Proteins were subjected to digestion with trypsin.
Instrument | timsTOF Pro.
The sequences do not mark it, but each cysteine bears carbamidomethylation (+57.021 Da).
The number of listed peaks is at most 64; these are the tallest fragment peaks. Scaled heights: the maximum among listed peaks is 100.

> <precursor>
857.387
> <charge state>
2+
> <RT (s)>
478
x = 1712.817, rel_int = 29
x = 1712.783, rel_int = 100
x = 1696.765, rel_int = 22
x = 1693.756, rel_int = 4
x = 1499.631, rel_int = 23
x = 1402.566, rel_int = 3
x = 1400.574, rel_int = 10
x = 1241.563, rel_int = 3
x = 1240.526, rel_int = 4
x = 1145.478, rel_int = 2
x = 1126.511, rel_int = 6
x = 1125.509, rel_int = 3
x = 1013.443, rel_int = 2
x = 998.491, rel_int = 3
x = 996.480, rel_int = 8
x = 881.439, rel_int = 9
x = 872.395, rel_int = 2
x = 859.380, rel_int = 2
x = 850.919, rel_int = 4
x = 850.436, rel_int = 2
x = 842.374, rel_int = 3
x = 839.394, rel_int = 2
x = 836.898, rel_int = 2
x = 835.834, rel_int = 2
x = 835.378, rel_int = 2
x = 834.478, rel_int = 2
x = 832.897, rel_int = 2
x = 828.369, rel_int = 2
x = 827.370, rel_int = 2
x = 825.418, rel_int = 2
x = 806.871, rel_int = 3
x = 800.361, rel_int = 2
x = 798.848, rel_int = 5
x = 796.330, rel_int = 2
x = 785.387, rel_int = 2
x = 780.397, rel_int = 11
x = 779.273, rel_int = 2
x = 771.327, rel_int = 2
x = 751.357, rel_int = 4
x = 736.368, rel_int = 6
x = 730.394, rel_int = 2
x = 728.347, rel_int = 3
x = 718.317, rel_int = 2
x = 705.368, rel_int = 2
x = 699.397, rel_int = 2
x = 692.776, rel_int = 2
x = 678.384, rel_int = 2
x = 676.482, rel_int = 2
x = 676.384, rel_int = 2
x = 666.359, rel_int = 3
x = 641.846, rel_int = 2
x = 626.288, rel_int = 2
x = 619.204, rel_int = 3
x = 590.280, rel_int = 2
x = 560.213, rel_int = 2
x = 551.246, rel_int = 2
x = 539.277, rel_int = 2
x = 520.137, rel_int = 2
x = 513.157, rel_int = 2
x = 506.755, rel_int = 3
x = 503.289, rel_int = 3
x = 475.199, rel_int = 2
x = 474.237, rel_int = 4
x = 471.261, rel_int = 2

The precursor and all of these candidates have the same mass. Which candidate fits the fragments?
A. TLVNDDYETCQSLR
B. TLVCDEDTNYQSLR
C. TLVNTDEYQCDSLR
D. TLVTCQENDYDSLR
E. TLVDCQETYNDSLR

B (TLVCDEDTNYQSLR).

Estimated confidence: confident
Peaks accounted for: 474.237 b4, 503.289 y4, 666.359 y5, 718.317 b6, 780.397 y6, 806.871 y13^2, 881.439 y7, 996.480 y8, 1125.509 y9, 1240.526 y10, 1400.574 y11, 1499.631 y12